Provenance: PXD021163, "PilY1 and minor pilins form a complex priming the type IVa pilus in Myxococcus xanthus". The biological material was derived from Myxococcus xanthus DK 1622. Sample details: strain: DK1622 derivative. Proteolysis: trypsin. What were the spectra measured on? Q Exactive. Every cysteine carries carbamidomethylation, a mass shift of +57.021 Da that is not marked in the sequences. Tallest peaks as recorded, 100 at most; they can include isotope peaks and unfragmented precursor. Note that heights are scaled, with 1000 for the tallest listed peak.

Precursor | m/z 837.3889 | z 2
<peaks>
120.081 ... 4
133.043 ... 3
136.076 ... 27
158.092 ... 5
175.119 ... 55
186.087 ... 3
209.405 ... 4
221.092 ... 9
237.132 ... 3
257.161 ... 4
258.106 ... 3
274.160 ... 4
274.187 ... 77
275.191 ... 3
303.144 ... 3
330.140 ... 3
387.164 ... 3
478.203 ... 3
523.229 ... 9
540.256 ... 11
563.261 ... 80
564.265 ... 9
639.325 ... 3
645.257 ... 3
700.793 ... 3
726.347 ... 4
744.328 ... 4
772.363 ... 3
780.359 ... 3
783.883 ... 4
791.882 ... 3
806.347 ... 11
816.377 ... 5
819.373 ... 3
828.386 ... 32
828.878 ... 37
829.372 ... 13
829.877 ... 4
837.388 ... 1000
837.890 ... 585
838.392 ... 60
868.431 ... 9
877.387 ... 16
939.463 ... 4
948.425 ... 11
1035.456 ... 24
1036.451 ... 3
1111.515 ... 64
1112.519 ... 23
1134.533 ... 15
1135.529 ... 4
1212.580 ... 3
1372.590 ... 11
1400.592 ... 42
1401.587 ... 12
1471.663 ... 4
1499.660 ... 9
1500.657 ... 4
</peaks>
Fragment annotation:
133.043 → imm. C(cam)
136.076 → imm. Y
158.092 → y1-NH3
175.119 → y1
221.092 → b2
257.161 → y2-NH3
274.187 → y2
275.191 → y2 isotope
523.229 → b4-NH3
540.256 → b4
563.261 → y4
564.265 → y4 isotope
639.325 → b5
700.793 → b13++
806.347 → y7
828.386 → parent-H2O++
828.878 → parent-NH3++
829.372 → parent-NH3++ isotope
829.877 → parent-NH3++ 2nd isotope
837.388 → parent++
837.890 → parent++ isotope
838.392 → parent++ 2nd isotope
868.431 → b8
877.387 → y8
939.463 → b9
948.425 → y9
1035.456 → y10
1036.451 → y10 isotope
1111.515 → b11
1112.519 → b11 isotope
1134.533 → y11
1135.529 → y11 isotope
1372.590 → a13
1400.592 → b13
1401.587 → b13 isotope
1471.663 → a14
1499.660 → b14
1500.657 → b14 isotope
Peptide: YGYRVSAAAGDCEVR
Chance of being right: 99%
Formula: C70H108N22O24S
Precursor error: +0.3 ppm
Share of listed intensity explained: 97%
Protein: Type IV major pilin protein PilA (pilA, Q59589)
Protein's organism: Myxococcus xanthus
Precursor neutral mass: 1672.763 Da
Residues whose order the peaks leave open: Y1-G2, Y3-R4, G10-D11, C12-E13